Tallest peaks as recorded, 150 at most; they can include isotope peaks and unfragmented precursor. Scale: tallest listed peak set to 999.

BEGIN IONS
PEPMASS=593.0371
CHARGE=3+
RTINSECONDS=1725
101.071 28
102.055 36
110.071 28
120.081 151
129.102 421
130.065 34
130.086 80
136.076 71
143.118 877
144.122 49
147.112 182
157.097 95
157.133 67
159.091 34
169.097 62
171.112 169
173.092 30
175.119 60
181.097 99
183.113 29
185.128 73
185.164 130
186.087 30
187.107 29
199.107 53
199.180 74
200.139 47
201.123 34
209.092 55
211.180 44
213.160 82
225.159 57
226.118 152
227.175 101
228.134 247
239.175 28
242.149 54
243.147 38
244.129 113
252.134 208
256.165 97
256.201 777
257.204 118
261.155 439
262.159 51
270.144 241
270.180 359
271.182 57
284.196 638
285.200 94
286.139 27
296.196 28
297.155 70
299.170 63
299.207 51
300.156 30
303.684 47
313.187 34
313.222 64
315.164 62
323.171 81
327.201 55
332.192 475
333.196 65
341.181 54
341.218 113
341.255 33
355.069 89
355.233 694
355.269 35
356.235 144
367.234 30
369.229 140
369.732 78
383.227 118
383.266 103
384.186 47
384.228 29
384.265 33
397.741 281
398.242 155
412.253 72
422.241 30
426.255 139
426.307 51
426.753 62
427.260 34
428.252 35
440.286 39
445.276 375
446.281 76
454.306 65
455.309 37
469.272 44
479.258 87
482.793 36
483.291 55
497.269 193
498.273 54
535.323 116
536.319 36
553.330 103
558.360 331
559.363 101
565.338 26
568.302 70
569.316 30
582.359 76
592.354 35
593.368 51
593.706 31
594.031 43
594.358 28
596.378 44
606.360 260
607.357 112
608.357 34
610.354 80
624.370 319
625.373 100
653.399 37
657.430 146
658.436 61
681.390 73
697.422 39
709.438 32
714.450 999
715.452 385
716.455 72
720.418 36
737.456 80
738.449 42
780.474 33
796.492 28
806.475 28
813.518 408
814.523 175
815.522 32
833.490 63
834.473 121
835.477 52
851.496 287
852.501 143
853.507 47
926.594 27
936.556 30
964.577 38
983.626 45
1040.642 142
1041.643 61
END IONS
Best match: [Carbamidomethyl]-LLAPTALGGLVGVLLANK
Confidence in the match: 85%
PTMs: carbamidomethylation on the N-terminus; Calculated mass: 1776.0873 Da; Precursor error: +1.2 ppm; Cleavages seen: 16 of 17; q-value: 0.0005; Precursor neutral mass: 1776.089 Da; Stretches of unproven order: P4-T5
Labelled peaks: [(129.102, "y1-H2O"), (130.086, "y1-NH3"), (143.118, "a1"), (144.122, "a1 M+1"), (147.112, "y1"), (157.097, "int(VG)"), (157.133, "int(LA-CO)"), (169.097, "int(AP)"), (171.112, "b1"), (173.092, "int(TA)"), (181.097, "int(PT-H2O)"), (185.128, "int(LA)"), (185.164, "int(LV-CO)"), (186.087, "int(AN)"), (199.107, "int(PT)"), (199.180, "int(LL-CO)"), (213.160, "int(LV)"), (227.175, "int(LL)"), (228.134, "int(LGG)"), (242.149, "int(ALG)"), (244.129, "y2-NH3"), (252.134, "int(APT-H2O)"), (256.165, "int(VGV)"), (256.201, "a2"), (257.204, "a2 M+1"), (261.155, "y2"), (262.159, "y2 M+1"), (270.144, "int(APT)"), (270.180, "int(GLV)"), (271.182, "int(GLV) M+1"), (284.196, "b2"), (285.200, "b2 M+1"), (299.170, "int(LAN)"), (315.164, "y3-NH3"), (327.201, "int(GGLV)"), (332.192, "y3"), (333.196, "y3 M+1"), (341.181, "int(APTA)"), (341.218, "int(LGGL)"), (355.233, "b3"), (356.235, "b3 M+1"), (383.227, "int(LAPT)"), (383.266, "int(GVLL)"), (384.228, "int(LAPT) M+1"), (412.253, "int(LLAN)"), (428.252, "y4-NH3"), (445.276, "y4"), (446.281, "y4 M+1"), (497.269, "int(PTALGG)"), (498.273, "int(PTALGG) M+1"), (535.323, "b5-H2O"), (553.330, "b5"), (558.360, "y5"), (559.363, "y5 M+1"), (596.378, "a6"), (606.360, "b6-H2O"), (624.370, "b6"), (625.373, "b6 M+1"), (657.430, "y6"), (658.436, "y6 M+1"), (697.422, "y7-NH3"), (714.450, "y7"), (715.452, "y7 M+1"), (716.455, "y7 M+2"), (737.456, "b7"), (738.449, "y16-H2O(2+)"), (796.492, "y8-NH3"), (813.518, "y8"), (814.523, "y8 M+1"), (815.522, "y8 M+2"), (833.490, "b9-H2O"), (851.496, "b9"), (852.501, "b9 M+1"), (853.507, "b9 M+2"), (926.594, "y9"), (964.577, "b10"), (983.626, "y10"), (1040.642, "y11"), (1041.643, "y11 M+1")]

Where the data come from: enzyme=trypsin. Fragmentation by HCD; spectra measured on Q Exactive HF.